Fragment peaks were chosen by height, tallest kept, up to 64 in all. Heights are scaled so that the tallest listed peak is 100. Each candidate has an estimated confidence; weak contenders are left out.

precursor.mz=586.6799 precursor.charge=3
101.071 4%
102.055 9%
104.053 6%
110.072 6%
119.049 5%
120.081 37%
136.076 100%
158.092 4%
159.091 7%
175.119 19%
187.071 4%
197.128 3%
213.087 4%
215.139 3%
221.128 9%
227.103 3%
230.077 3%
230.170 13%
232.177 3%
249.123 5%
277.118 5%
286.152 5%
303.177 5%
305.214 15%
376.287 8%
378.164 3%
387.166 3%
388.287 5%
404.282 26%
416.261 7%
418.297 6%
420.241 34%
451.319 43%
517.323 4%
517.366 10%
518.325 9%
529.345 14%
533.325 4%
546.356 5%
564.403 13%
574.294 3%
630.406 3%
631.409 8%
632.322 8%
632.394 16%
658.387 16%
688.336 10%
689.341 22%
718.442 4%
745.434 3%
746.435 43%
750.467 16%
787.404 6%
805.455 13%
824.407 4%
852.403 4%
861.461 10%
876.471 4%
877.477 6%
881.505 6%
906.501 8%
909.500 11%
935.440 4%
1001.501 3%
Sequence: (tmtpro)-VIDNYVGEIK(tmtpro), probability 99%
Molecular formula: C68[13C]14H134N14[15N]4O23
Calculated monoisotopic mass: 1757.0220 Da
Precursor error: -2.4 ppm
Intensity explained: 48%
Bonds covered: 8 of 9
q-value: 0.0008
Observed mass: 1757.018 Da
Stretches of unproven order: G7-E8
What each peak is:
101.071 4% n/a
102.055 9% imm(E)
104.053 6% n/a
110.072 6% n/a
119.049 5% n/a
120.081 37% n/a
136.076 100% imm(Y)
158.092 4% n/a
159.091 7% n/a
175.119 19% n/a
187.071 4% int. GE
197.128 3% n/a
213.087 4% n/a
215.139 3% n/a
221.128 9% n/a
227.103 3% n/a
230.077 3% int. DN
230.170 13% n/a
232.177 3% n/a
249.123 5% n/a
277.118 5% n/a
286.152 5% n/a
303.177 5% n/a
305.214 15% cleaved tag
376.287 8% a1+
378.164 3% n/a
387.166 3% n/a
388.287 5% n/a
404.282 26% b1+
416.261 7% y5-H2O++
418.297 6% n/a
420.241 34% n/a
451.319 43% y1+
517.323 4% n/a
517.366 10% b2+
518.325 9% n/a
529.345 14% n/a
533.325 4% n/a
546.356 5% n/a
564.403 13% y2+
574.294 3% n/a
630.406 3% n/a
631.409 8% n/a
632.322 8% n/a
632.394 16% b3+
658.387 16% n/a
688.336 10% n/a
689.341 22% n/a
718.442 4% a4+
745.434 3% n/a
746.435 43% b4+
750.467 16% y4+
787.404 6% n/a
805.455 13% n/a
824.407 4% n/a
852.403 4% n/a
861.461 10% n/a
876.471 4% n/a
877.477 6% n/a
881.505 6% a5+
906.501 8% n/a
909.500 11% b5+
935.440 4% n/a
1001.501 3% n/a
Probable second peptide in the scan: (tmtpro)-DPDGYTFELIQR, charge 3, m/z 586.64; its peaks: y1+ 175.119, y2+ 303.177, y4+ 529.345, b3+ 632.322, y5+ 658.387, b4+ 689.341, y6+ 805.455, b5+ 852.403, y7+ 906.501

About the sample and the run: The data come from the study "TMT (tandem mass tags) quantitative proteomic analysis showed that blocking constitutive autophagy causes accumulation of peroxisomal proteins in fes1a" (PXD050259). The material is from Arabidopsis thaliana. The sample: material: seedlings; medium: MS solid medium. Protease for the digest: trypsin. How were the spectra acquired? On Q Exactive HF, using HCD.